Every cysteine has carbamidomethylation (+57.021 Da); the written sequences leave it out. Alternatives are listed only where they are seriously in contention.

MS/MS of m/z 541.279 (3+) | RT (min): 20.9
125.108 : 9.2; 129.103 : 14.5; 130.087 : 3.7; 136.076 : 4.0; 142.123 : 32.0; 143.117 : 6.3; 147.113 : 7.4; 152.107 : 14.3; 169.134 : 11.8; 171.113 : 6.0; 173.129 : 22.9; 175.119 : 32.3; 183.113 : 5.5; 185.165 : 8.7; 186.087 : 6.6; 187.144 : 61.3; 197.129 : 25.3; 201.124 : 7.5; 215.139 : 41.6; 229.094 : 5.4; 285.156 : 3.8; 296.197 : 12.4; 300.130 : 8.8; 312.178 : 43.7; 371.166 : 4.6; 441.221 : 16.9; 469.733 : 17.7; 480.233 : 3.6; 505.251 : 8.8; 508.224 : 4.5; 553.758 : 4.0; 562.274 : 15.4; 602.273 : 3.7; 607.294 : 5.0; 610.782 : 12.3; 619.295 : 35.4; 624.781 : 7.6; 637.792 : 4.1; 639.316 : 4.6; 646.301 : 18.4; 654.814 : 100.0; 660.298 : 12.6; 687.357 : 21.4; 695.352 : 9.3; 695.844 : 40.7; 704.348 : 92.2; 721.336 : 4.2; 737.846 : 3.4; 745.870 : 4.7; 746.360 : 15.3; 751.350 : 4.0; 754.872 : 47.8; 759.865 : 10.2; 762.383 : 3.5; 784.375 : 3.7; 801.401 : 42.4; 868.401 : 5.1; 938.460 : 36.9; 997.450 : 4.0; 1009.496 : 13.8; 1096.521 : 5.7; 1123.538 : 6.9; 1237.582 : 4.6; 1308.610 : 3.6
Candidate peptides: {"LTVANNAHNFVEHR": "very strong"}
Formula: C70H108N24O21 | Monoisotopic mass: 1620.8121 Da | Intensity explained: 77% | Bonds covered: 12 of 13 | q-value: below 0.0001 | Observed mass: 1620.815 Da
Fragment assignments: {"int VA-CO": 143.117, "int VA": 171.113, "int TV-CO": 173.129, "y(1)": 175.119, "int TV-H2O": 183.113, "int AN": 186.087, "a(2)": 187.144, "b(2)-H2O": 197.129, "int TV": 201.124, "b(2)": 215.139, "int NN": 229.094, "int VAN": 285.156, "b(3)-H2O": 296.197, "int ANN": 300.130, "y(2)": 312.178, "int ANNA": 371.166, "y(3)": 441.221, "y(7)(2+)": 469.733, "y(8)(2+)": 505.251, "y(9)-NH3(2+)": 553.758, "y(9)(2+)": 562.274, "y(10)-NH3(2+)": 610.782, "y(10)(2+)": 619.295, "y(11)-NH3(2+)": 646.301, "y(11)(2+)": 654.814, "y(5)": 687.357, "y(12)(2+)": 704.348, "y(13)-H2O(2+)": 745.870, "y(13)-NH3(2+)": 746.360, "y(13)(2+)": 754.872, "y(6)-NH3": 784.375, "y(6)": 801.401, "y(7)": 938.460, "y(8)": 1009.496, "y(9)": 1123.538, "y(10)": 1237.582, "y(11)": 1308.610}

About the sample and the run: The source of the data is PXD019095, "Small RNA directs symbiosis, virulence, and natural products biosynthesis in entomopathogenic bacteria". The sample originates from Photorhabdus laumondii. Cleaved with trypsin. Source instrument: Q Exactive.